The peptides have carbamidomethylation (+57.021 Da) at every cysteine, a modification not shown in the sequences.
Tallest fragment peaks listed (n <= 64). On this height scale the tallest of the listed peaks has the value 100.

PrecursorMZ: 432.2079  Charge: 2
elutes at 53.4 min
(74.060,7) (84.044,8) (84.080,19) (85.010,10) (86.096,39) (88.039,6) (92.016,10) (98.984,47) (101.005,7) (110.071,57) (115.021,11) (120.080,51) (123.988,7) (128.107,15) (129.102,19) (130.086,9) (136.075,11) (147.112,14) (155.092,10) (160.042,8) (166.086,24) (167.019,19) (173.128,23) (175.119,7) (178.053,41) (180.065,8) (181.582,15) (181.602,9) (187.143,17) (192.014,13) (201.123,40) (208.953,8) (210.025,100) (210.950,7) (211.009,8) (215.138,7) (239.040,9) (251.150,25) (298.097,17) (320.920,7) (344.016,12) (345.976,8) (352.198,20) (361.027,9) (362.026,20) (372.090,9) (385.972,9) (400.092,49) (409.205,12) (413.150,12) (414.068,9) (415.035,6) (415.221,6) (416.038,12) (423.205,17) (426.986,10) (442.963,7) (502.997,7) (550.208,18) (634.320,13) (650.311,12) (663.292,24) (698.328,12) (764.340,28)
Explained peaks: 166.086 (y(1) +F), 413.150 (y(3) +CS), 550.208 (y(4) +H), 663.292 (y(5) +L), 764.340 (y(6) +T), 201.123 (b(2) +VT), 698.328 (b(6)), 173.128 (a(2)), 423.205 (precursor-H2O 2+), 352.198 (internal TLH), 74.060 (immonium T), 86.096 (immonium L/I), 110.071 (immonium H), 120.080 (immonium F)
Top candidate: VTLHCSF, probability 95%
Elemental formula: C38H58N10O11S
Theoretical neutral mass: 862.4007 Da
Mass error: +0.6 ppm
Share of listed intensity explained: 34%
Bond coverage: 5 of 6
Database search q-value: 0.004
Protein's organism: Homo sapiens
Precursor neutral mass: 862.401 Da

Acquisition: Source organism: Homo sapiens. Conditions of this sample: material: sural nerve tissue, fresh frozen; extract: RIPA buffer then 8 M urea, Bullet Blender; dose: 600 µg tissue. Proteolysis: trypsin. Fragment spectra were generated by HCD and measured on Orbitrap Eclipse.